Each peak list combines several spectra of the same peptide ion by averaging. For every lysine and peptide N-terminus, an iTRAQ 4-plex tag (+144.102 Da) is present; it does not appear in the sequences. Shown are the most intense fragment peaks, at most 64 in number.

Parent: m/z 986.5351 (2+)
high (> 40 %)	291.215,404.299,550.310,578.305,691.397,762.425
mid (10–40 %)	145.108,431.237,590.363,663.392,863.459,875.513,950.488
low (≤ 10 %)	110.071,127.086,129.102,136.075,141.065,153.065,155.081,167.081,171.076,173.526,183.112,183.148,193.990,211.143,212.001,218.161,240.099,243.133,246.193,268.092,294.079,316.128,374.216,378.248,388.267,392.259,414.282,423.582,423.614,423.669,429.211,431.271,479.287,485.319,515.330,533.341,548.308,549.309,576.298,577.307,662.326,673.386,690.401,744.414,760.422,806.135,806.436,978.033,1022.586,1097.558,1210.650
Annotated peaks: 145.108 cleaved tag, 218.161 a(1), 243.133 EI internal, 291.215 y(1), 374.216 b(2), 404.299 y(2), 431.237 b(3), 515.330 y(3)-18, 533.341 y(3), 550.310 a(4), 578.305 b(4), 590.363 y(4), 673.386 b(5)-18, 744.414 b(6)-18, 762.425 b(6), 806.436 y(6), 863.459 y(7), 875.513 b(7), 950.488 y(8), 1022.586 b(8), 1097.558 y(9), 1210.650 y(10)
Peptide: TQGFLALFSGDTGEIK, probability 0.99
Modifications: only the fixed ones
Formula: C84[13C]6H142N20[15N]2O27
Calculated monoisotopic mass: 1971.0557 Da
Intensity explained: 65%
Bonds covered: 12 of 15
Order not shown by the fragments: T1-Q2, L5-A6, D11-T12

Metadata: This sample is of Plasmodium falciparum origin. Ion dissociation was performed by HCD.